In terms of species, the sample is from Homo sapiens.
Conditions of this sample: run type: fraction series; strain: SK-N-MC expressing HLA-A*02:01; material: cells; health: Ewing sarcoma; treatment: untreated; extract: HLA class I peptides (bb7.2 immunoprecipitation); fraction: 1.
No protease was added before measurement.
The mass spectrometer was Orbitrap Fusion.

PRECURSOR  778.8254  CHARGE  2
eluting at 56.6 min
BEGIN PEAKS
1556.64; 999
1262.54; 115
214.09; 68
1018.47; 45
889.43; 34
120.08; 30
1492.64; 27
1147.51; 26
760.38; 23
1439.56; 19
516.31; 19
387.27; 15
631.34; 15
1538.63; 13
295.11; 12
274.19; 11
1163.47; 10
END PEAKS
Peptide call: FM(ox)DEEEEDEIRV (high)
Formula: C64H97N15O28S | Monoisotopic mass: 1555.6348 Da | Intensity explained: 92% | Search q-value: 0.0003 | Taxon: Homo sapiens | Stretches of unproven order: F1-M2
Identified fragments: 120.08 is imm F, 274.19 is y2, 295.11 is b2, 387.27 is y3, 516.31 is y4, 631.34 is y5, 760.38 is y6, 889.43 is y7, 1018.47 is y8, 1147.51 is y9, 1262.54 is y10, 1439.56 is b11, 1556.64 is p